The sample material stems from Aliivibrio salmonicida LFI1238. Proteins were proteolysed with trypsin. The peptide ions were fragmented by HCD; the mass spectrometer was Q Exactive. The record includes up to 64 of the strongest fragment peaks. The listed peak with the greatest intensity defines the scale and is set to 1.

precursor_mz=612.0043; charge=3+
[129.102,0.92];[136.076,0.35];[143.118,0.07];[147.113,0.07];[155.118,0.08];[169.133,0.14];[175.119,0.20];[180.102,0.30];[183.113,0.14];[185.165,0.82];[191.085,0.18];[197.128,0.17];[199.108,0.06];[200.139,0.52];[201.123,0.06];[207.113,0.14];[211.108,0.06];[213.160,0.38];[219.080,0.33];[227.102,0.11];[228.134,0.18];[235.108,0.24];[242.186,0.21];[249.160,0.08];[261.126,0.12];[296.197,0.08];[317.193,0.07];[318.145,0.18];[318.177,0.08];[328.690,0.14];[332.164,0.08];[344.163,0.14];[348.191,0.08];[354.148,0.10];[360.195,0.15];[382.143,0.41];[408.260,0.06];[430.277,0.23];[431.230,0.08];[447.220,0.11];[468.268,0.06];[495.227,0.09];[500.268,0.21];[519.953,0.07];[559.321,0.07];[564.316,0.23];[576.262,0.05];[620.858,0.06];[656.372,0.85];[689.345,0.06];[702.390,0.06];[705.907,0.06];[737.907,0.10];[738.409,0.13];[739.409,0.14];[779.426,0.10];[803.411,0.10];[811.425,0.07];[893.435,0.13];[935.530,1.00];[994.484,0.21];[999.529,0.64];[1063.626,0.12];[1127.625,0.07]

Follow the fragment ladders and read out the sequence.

The precursor at m/z 612.0043 with charge 3+ has a neutral mass of 1832.991 Da.

Beginning at water plus a proton (19.018), read the y ions from the C-terminus:
y1 175.119: +156.101 = R
y3 317.193: +142.074 = tentatively A + A
y4 430.277: +113.084 = L/I
y5 559.321: +129.044 = E
y6 656.372: +97.051 = P
y7 803.411: +147.039 = M(+15.99)
y9 999.529: +196.118 = a gap consistent with P + V
y10 1127.625: +128.096 = K
Subtract the last y ion from the whole peptide (MH+): 706.37 = unidentified residues

b series from the N-terminal end, starting value H+ (1.007):
b2 213.160: +212.153 = a gap consistent with L/I + V
b3 360.195: +147.035 = M(+15.99)
b4 431.230: +71.035 = A

Joining the ladders at b 431.230 and y 1127.625: 276.15 = a gap consistent with L/I + Y

Partial sequence: <gap 212.153>M(ox)A<gap 276.15>K<gap 196.118>M(ox)PEL<gap 142.074>R. L stands for leucine or isoleucine, which have the same mass.

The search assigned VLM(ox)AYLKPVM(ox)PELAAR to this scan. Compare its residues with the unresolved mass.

212.153: VL, 212.152 by calculation
276.15: YL, 276.147 by calculation
196.118: PV, 196.121 by calculation
142.074: AA, 142.074 by calculation
The peptide's calculated mass is 1832.989 Da.

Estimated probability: 99%
Marked peaks: {"y1": 175.119, "y3": 317.193, "y4": 430.277, "y5": 559.321, "y6": 656.372, "y6++": 328.690, "y7": 803.411, "y9": 999.529, "y9++": 500.268, "y10": 1127.625, "y10++": 564.316, "y11++": 620.858, "y12++": 702.390, "y13++": 737.907, "y14++": 811.425, "b2": 213.160, "b3": 360.195, "b4": 431.230, "y7-CH4SO": 739.409, "y9-CH4SO": 935.530, "y9-CH4SO++": 468.268, "y10-CH4SO": 1063.626, "y13-CH4SO++": 705.907, "y14-CH4SO++": 779.426, "b3-CH4SO": 296.197, "a2": 185.165, "internal-LM(ox)A": 332.164, "internal-PVM(ox)": 344.163, "internal-AYL": 348.191, "internal-M(ox)AY": 382.143, "internal-LM(ox)AY": 495.227, "Y immonium": 136.076, "y13++ isotope": 738.409}
Apparently also in the isolation window: NLTGFLEEGNK, charge 2, m/z 611.31; its peaks: y1 147.113, b2 228.134, y3 318.177, y4 447.220, y5 576.262, y6 689.345, y8 893.435, y9 994.484